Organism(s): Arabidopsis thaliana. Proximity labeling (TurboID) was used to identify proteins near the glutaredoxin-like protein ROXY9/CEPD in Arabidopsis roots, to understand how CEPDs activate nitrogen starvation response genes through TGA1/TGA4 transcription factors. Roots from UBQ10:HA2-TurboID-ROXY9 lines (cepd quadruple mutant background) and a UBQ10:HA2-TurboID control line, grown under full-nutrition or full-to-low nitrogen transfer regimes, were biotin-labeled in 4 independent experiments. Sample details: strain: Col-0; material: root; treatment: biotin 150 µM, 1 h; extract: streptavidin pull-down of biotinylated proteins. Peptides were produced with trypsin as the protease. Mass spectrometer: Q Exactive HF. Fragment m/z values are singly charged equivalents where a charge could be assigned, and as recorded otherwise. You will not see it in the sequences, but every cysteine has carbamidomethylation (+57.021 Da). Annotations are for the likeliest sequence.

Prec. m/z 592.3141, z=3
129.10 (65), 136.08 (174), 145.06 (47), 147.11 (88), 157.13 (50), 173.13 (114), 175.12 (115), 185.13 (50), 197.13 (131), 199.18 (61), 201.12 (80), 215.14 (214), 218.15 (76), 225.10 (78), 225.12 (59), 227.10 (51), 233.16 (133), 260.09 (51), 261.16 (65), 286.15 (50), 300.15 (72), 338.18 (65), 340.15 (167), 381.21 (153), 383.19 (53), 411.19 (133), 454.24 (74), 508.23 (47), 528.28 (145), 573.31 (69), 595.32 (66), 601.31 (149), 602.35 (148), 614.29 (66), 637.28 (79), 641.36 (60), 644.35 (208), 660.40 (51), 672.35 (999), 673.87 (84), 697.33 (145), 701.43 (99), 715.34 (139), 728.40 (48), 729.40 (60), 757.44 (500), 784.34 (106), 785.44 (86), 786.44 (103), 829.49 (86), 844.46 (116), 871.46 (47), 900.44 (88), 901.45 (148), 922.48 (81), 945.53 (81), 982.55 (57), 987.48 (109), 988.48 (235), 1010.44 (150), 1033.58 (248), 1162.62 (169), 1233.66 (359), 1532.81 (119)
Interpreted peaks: [(175.12, "y1"), (215.14, "a2"), (225.12, "b2-H2O"), (300.15, "int(IDA)"), (340.15, "b3-H2O"), (411.19, "b4-H2O"), (673.87, "y12(2+)"), (701.43, "y6"), (829.49, "y7"), (1033.58, "y9"), (1162.62, "y10"), (1233.66, "y11"), (1532.81, "y14")]
What it could be: {"EIDALAEGFQVGELKR": 0.99}
Calculated monoisotopic mass: 1773.9261 Da | Explained intensity: 24% | Bonds covered: 8 of 15 | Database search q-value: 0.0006 | Order taken from the database: E1-I2, D3-A4, G8-F9, V11-K15